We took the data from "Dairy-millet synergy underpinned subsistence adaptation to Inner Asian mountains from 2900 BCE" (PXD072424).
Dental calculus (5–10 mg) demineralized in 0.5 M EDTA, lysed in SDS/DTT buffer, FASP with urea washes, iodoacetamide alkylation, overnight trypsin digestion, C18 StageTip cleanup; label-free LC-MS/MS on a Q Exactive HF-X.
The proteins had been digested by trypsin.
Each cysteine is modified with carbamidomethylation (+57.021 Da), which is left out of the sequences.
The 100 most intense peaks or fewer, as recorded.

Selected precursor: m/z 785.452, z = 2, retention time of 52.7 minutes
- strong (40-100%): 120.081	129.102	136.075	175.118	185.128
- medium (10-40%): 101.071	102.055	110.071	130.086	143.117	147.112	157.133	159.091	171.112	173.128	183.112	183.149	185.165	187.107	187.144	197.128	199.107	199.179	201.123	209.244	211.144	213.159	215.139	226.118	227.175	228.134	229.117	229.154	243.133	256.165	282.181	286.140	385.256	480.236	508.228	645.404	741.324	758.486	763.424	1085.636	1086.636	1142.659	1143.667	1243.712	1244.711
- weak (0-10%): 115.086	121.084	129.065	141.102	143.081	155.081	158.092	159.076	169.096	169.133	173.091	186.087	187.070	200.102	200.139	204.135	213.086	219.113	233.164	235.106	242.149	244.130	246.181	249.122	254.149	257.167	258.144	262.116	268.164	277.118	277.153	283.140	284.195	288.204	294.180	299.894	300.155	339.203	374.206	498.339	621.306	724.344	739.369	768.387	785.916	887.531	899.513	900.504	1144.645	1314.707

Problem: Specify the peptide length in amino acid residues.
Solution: Length: 15 residues.

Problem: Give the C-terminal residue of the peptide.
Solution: R, that is, arginine.

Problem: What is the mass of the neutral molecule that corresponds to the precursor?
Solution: Evaluating 2 × (m/z − 1.00728) gives 1568.889 Da.

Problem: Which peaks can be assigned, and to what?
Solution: 175.118 is y1+, 288.204 is y2+, 385.256 is y3+, 498.339 is y4+, 645.404 is y5+, 758.486 is y6+, 887.531 is y7+, 1085.636 is y9+, 1142.659 is y10+, 1243.712 is y11+, 185.128 is b2+, 256.165 is b3+, 158.092 is y1-NH3+, 157.133 is a2+, 226.118 is internal AAT-H2O, 244.130 is internal AAT, 102.055 is immonium E, 120.081 is immonium F, 121.084 is immonium F 13C, 257.167 is b3+ 13C, 1086.636 is y9+ 13C, 1143.667 is y10+ 13C, 1244.711 is y11+ 13C

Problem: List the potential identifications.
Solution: LAAATGPTELFIPLR
Match probability: 99%